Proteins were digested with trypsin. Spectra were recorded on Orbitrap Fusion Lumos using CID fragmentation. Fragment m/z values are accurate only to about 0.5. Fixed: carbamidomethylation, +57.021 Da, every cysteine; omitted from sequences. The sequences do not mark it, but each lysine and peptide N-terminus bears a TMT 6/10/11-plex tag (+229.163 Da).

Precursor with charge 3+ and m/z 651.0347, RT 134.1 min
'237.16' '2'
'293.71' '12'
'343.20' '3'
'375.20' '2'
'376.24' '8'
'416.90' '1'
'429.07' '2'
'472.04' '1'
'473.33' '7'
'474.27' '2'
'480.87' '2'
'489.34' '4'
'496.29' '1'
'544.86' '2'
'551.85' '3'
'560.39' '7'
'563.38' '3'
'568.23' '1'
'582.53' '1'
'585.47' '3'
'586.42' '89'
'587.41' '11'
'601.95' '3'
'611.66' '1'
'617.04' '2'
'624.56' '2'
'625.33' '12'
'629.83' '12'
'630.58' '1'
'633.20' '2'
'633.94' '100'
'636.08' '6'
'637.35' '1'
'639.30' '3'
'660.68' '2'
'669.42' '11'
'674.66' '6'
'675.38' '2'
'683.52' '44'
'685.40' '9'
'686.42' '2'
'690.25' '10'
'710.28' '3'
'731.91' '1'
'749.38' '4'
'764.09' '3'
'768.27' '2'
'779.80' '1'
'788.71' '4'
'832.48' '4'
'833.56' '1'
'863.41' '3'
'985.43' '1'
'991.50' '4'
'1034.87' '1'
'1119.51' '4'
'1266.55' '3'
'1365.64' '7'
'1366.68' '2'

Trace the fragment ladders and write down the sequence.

The precursor has m/z 651.0347 and charge 3+, which gives a neutral mass of 1950.082 Da.

The y-ion series, read from the C-terminus, with a start of 19.018 (water plus a proton):
y1 376.24: +357.22 = K(+229.16)
y2 489.34: +113.10 = L/I
y3 586.42: +97.08 = P
y4 685.40: +98.98 = V
y5 832.48: +147.08 = a gap consistent with F, or M(+15.99)
Interval from the last y ion to the full peptide (MH+): 1118.61 = an unassigned stretch

For the b series, read from the N-terminus and start from a proton (1.007):
b1 343.20: +342.19 = L/I with the terminal +229.16
b3 563.38: +220.18 = perhaps G + Y (order unknown)
b4 749.38: +186.00 = W
b5 863.41: +114.03 = N
b6 991.50: +128.09 = Q
b7 1119.51: +128.01 = Q
b8 1266.55: +147.04 = a gap consistent with F, or M(+15.99)
b9 1365.64: +99.09 = V
Mass difference, last b ion to MH+ minus H2O: 567.44 = an unassigned stretch

What the steps support is L<gap 220.18>WNQQ<gap 147.04>VPLK; they leave the rest open. Mass does not tell L from I, so L stands for either.

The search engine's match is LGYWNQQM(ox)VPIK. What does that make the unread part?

220.18: GY, 220.085 by calculation
147.04: M(ox), 147.035 by calculation
The whole peptide comes to 1950.080 Da, against 1950.082 measured.

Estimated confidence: 0.99
What each peak is:
- y3++, 293.71
- b1, 343.20
- y1, 376.24
- y6++, 480.87
- y2, 489.34
- y7++, 544.86
- b7++, 560.39
- b3, 563.38
- y3, 586.42
- y3 isotope, 587.41
- y8++, 601.95
- b8++, 633.94
- b9++, 683.52
- y4, 685.40
- y4 isotope, 686.42
- b4, 749.38
- y5, 832.48
- y5 isotope, 833.56
- b5, 863.41
- b6, 991.50
- b7, 1119.51
- b8, 1266.55
- b9, 1365.64
- b9 isotope, 1366.68